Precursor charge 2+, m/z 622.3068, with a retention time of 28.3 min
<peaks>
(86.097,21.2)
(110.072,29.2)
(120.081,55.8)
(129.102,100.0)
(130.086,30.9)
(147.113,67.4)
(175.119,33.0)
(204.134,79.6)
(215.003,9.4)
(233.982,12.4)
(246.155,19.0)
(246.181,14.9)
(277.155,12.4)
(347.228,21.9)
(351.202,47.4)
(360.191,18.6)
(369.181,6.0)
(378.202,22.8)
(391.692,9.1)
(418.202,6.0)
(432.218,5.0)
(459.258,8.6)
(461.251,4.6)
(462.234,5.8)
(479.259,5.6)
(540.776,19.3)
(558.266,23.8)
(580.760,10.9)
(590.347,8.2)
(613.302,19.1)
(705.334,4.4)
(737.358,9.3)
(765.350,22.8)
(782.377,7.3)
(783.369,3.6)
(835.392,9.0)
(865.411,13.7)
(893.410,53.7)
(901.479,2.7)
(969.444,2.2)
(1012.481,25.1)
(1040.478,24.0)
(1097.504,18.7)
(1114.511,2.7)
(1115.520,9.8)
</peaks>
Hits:
1. STSREGFQFGK, probability 99%
PTMs: none | Calculated monoisotopic mass: 1242.5993 Da | Precursor error: -0.2 ppm | Intensity explained: 63% | Bonds covered: 5 of 10 | Protein's organism: Mus musculus
Annotation: 120.081: immonium F; 129.102: y1-H2O; 130.086: y1-NH3; 147.113: y1; 204.134: y2; 351.202: y3; 432.218: b4; 461.251: y4-H2O; 462.234: y4-NH3; 479.259: y4; 613.302: precursor-H2O++; 737.358: a7; 765.350: b7; 865.411: a8; 893.410: b8; 1012.481: a9; 1040.478: b9; 1097.504: b10

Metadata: The material is from Mus musculus. Protease: trypsin. The instrument was Q Exactive HF-X, and the fragmentation method was HCD.